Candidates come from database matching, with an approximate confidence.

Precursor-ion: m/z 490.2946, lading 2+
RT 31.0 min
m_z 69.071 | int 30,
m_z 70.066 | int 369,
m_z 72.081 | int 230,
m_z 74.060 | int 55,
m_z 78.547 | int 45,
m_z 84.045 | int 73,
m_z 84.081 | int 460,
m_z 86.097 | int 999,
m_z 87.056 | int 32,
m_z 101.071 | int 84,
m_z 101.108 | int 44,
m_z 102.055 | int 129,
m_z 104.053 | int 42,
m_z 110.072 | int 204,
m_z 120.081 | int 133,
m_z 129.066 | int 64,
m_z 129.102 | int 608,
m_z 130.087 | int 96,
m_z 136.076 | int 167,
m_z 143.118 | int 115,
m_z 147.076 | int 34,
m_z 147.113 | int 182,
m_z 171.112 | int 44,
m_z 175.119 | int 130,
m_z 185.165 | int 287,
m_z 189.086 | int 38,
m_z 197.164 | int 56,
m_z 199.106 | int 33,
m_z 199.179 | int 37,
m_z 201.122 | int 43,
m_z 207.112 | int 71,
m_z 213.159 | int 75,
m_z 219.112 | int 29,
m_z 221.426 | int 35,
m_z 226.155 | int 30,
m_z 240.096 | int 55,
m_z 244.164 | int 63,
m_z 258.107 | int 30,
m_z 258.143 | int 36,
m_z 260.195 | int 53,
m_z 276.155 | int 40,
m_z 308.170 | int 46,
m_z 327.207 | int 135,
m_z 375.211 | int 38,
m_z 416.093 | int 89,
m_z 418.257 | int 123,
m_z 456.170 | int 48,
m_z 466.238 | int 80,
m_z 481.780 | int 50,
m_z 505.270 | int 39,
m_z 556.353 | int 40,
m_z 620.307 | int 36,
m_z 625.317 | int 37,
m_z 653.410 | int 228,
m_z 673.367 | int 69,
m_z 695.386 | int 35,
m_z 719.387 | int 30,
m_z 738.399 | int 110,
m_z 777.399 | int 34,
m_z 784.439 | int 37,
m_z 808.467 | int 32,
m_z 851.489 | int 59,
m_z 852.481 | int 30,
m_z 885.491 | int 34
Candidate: KLLTTFEK
Certainty: near certain
Mods: none; Molecular formula: C46H78N10O13; Precursor mass error: -0.3 ppm; Explained intensity: 45%; Bonds covered: 5 of 7; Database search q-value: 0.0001; Residues the ladder does not order: T4-F6
Fragment ions: 147.113 y1 +K, 276.155 y2 +E, 625.317 y5 +TTF, 738.399 y6 +L, 851.489 y7 +L, 129.102 y1-H2O, 130.087 y1-NH3, 258.143 y2-H2O, 101.108 a1, 481.780 precursor-NH3^2, 74.060 immonium T, 84.045 immonium E-H2O, 84.081 immonium K-NH3, 86.097 immonium L/I, 102.055 immonium E, 120.081 immonium F

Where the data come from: Origin (species): Homo sapiens. Experimental condition: strain: HEK293; material: cell lysate; extract: GFP-Trap affinity pull-down. The enzyme used for digestion was trypsin. Peptides were fragmented with HCD and the spectra were recorded on Q Exactive HF-X.